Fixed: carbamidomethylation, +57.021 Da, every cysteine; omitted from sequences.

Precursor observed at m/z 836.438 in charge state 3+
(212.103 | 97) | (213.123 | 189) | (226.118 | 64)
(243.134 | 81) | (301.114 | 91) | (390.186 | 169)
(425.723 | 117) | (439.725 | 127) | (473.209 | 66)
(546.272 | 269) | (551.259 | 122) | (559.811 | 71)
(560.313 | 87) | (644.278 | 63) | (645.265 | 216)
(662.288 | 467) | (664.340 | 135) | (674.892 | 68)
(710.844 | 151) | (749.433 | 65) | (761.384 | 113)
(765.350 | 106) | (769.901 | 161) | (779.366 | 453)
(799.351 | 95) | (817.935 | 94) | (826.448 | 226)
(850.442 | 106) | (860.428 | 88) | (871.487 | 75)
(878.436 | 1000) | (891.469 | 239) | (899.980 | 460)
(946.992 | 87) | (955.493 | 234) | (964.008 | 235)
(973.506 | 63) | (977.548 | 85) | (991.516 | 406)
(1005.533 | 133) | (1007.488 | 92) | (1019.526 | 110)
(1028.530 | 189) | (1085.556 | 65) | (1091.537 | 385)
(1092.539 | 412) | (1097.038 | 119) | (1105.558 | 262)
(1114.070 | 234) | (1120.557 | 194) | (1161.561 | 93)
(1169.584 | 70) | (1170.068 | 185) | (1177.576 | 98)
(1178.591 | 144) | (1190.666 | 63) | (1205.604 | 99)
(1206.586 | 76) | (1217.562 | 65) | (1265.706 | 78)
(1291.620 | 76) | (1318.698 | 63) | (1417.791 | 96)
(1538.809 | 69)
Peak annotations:
1092.539,y9+i
1091.537,y9
546.272,y9(2+)
213.123,b2
1005.533,b10
560.313,b11(2+)+i
559.811,b11(2+)
Match: [Acetyl]-AVLDGPAKPNLALNPQEDSLFQK
Conf.: 0.60
Other contenders: none close
Measured neutral mass: 2506.292 Da

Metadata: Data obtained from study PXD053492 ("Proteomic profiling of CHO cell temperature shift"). Sample from Cricetulus griseus. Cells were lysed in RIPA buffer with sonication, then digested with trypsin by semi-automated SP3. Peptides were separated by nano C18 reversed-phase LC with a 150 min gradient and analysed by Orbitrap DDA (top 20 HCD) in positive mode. Experimental condition: strain: CHO-K1 (monoclonal antibody producing); material: cells; medium: SFM-II; treatment: temperature shift to 31 °C. Protease: trypsin. MS2 spectra: HCD, acquired on Orbitrap Eclipse.